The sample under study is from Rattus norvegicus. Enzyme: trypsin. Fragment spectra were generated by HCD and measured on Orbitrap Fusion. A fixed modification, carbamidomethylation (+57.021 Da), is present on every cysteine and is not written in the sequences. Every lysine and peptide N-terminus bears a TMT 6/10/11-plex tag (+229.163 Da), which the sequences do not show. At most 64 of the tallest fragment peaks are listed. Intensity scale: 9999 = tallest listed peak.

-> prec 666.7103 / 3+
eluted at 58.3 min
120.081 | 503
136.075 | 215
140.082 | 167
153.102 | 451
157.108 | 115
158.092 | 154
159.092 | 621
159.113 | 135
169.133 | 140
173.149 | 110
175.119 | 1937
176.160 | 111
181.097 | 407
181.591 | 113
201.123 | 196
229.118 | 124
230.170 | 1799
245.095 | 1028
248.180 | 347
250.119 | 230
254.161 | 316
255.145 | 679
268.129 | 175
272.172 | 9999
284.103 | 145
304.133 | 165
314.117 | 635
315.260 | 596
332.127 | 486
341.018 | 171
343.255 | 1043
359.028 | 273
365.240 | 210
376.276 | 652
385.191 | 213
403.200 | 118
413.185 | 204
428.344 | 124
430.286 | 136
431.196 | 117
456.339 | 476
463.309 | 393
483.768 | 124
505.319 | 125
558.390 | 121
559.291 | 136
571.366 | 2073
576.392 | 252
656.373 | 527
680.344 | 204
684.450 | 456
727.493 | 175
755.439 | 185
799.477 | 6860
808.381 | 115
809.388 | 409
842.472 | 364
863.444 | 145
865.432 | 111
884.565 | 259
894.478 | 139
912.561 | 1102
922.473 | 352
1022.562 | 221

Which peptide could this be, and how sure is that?
ILDIDIPM[+15.9949]SVGVIDPR, almost certain, 99%

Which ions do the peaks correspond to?
175.119 y1
272.172 y2
656.373 y6
755.439 y7
842.472 y8
343.255 b1
456.339 b2
571.366 b3
684.450 b4
799.477 b5
912.561 b6
157.108 y1-H2O
158.092 y1-NH3
254.161 y2-H2O
255.145 y2-NH3
1022.562 y10-CH4SO
315.260 a1
428.344 a2
884.565 a6
201.123 int(LD-CO)
229.118 int(LD)
245.095 int(PM[+15.9949])
314.117 int(PM[+15.9949]S-H2O)
332.127 int(PM[+15.9949]S)
431.196 int(PM[+15.9949]SV)
230.170 cleaved tag
Probable second peptide in the scan: AYTDELWNMALSK, 3+, precursor 667.36. Ions: y1 376.276, y2 463.309, y3 576.392, b4 680.344, b5 809.388, b6 922.473